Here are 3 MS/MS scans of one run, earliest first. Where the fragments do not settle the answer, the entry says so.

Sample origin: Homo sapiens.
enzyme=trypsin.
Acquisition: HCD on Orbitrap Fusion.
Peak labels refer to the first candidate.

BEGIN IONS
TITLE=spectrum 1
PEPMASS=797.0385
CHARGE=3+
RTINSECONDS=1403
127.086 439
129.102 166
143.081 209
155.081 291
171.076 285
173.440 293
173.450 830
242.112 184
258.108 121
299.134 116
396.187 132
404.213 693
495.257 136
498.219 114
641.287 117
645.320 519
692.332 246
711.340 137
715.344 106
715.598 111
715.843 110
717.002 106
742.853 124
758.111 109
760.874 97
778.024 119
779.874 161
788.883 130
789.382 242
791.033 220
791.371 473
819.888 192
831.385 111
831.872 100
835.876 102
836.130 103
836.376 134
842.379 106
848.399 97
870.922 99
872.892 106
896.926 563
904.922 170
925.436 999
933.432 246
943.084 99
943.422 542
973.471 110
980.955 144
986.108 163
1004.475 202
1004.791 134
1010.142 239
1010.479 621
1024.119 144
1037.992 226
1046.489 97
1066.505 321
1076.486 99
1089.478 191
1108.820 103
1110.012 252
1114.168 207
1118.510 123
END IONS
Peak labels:
ion	m/z
y_4	404.213
y_7	645.320
y_9	831.385
y_12	1089.478
y_16 2+	742.853
y_17 2+	791.371
y_18 2+	819.888
y_19 2+	848.399
y_20 2+	896.926
y_21 2+	925.436
y_23 2+	1037.992
y_24 2+	1066.505
y_24 3+	711.340
y_25 2+	1110.012
b_2	171.076
b_3	258.108
b_18 2+	779.874
b_20 2+	872.892
y_1-H2O	129.102
y_22-NH3 2+	980.955
a_2	143.081
parent-H2O 3+	791.033
internal GP-CO	127.086
internal GP	155.081
internal SGP	242.112
internal GAP(+15.99)G	299.134
Shortlist:
- GP(+15.99)SGPQGPGGPP(+15.99)GPKGNSGEP(+15.99)GAP(+15.99)GSK (55%)
- GPSGPQGP(+15.99)GGPP(+15.99)GPKGNSGEP(+15.99)GAP(+15.99)GSK (10%)

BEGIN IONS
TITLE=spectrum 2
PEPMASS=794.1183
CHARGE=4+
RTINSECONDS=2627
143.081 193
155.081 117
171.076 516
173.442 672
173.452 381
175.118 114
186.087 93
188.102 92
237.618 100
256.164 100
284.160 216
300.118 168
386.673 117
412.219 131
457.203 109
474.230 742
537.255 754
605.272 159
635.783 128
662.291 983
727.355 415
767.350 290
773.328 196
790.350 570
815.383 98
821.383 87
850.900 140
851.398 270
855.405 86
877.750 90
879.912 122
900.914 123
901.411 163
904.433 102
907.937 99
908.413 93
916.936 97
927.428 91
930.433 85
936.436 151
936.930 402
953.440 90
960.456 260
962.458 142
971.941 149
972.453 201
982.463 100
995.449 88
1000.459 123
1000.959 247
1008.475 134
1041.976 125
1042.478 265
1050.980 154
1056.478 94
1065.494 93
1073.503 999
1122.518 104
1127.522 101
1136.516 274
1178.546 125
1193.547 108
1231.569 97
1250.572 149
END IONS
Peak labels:
ion	m/z
y_1	175.118
y_4	474.230
y_4 2+	237.618
y_5	605.272
y_6	662.291
y_7	790.350
y_9	960.456
y_10	1073.503
y_10 2+	537.255
y_12	1231.569
y_20 2+	962.458
b_3	186.087
b_14	1122.518
b_15	1193.547
b_16	1250.572
b_19 2+	767.350
b_22 2+	900.914
b_23 2+	936.436
b_24 2+	971.941
b_25 2+	1000.459
b_26 2+	1050.980
y_4-NH3	457.203
y_7-NH3	773.328
y_7-H2O 2+	386.673
y_10-NH3	1056.478
y_20-H2O 2+	953.440
b_23-H2O 2+	927.428
b_26-H2O 2+	1041.976
b_26-NH3 2+	1042.478
internal AA	143.081
internal GP	155.081
internal GP(+15.99)	171.076
internal P(+15.99)GL	284.160
internal P(+15.99)GE	300.118
internal P(+15.99)GLQ	412.219
b_22 2+ M+1	901.411
b_25 2+ M+1	1000.959
Shortlist:
- GGAGP(+15.99)P(+15.99)GPEGGKGAAGP(+15.99)P(+15.99)GPP(+15.99)GAAGTP(+15.99)GLQGMP(+15.99)GER (15%)
- GGAGPP(+15.99)GP(+15.99)EGGKGAAGP(+15.99)P(+15.99)GPP(+15.99)GAAGTP(+15.99)GLQGMP(+15.99)GER (15%)

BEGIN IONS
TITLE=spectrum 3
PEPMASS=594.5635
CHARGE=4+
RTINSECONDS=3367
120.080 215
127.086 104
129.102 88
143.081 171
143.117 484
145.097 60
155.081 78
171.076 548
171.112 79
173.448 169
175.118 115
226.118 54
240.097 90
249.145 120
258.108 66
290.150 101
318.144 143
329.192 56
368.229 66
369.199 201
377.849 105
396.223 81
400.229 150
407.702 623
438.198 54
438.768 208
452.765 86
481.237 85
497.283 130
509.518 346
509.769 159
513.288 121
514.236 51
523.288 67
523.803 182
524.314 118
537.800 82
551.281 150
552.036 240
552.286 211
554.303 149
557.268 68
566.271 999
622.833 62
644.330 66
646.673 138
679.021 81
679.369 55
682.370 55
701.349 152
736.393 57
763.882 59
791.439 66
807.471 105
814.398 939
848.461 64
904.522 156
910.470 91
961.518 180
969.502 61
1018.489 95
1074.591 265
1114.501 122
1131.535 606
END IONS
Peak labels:
ion	m/z
y_1	175.118
y_3	369.199
y_5	644.330
y_6	701.349
y_7	814.398
y_7 2+	407.702
y_8 2+	481.237
y_9	1018.489
y_10	1131.535
y_10 2+	566.271
y_10 3+	377.849
y_15 2+	763.882
y_16 3+	552.286
y_19 2+	969.502
y_19 3+	646.673
y_20 3+	679.021
y_22 4+	552.036
b_2	171.112
b_6	551.281
b_12	1074.591
b_12 2+	537.800
b_15 2+	679.369
y_10-NH3	1114.501
a_2	143.117
a_6	523.288
internal GP-CO	127.086
internal P(+15.99)G-CO	143.081
internal GP	155.081
internal P(+15.99)G	171.076
internal GPA	226.118
internal P(+15.99)GF	318.144
internal P(+15.99)GPP(+15.99)G	438.198
F immonium	120.080
Shortlist:
- GLP(+15.99)GPP(+15.99)GIKGPAGIP(+15.99)GFP(+15.99)GM(+15.99)KGHR (65%)